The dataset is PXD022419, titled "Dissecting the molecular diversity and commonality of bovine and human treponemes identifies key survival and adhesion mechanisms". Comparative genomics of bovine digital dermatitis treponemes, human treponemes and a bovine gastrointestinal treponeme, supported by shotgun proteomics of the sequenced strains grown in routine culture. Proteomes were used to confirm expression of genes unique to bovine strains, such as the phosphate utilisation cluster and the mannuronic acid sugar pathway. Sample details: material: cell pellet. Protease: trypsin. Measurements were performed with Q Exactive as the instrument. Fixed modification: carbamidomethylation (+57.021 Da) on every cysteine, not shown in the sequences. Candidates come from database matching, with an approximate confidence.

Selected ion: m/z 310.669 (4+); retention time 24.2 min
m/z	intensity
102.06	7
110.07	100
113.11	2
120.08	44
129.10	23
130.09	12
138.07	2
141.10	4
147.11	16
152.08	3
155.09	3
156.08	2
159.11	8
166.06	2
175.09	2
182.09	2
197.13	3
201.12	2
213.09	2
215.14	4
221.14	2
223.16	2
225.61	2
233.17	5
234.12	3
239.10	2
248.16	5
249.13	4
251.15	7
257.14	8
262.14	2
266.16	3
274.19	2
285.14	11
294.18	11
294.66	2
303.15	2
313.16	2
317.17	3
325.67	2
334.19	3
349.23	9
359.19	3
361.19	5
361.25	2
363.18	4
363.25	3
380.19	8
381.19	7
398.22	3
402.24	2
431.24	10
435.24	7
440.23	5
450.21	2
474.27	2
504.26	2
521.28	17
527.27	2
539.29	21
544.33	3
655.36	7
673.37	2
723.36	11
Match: HKDSVELHFK
Conf.: secure, 99%
Calculated monoisotopic mass: 1238.6408 Da | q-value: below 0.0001 | From protein: Urocanate reductase (FUT82_04145, A0A0B7GRK1) | Location: 199-208 | Neutral mass: 1238.647 Da
Assignments: H immonium (110.07), F immonium (120.08), y1-H2O (129.10), y1 (147.11), y1-NH3 (130.09), int(HF) (285.14), y2 (294.18), y3 (431.24), int(HF-CO) (257.14), int(ELH) (380.19), b3 (381.19), E immonium (102.06), int(LH) (251.15), y5-H2O (655.36), b3-H2O (363.18), b2-NH3 (249.13), b2 (266.16), int(LHF) (398.22), y4 (544.33), y5 (673.37), b4-H2O^2 (225.61), b4-H2O (450.21), b3-H2O^2 (182.09), int(ELHF) (527.27), int(LH-CO) (223.16)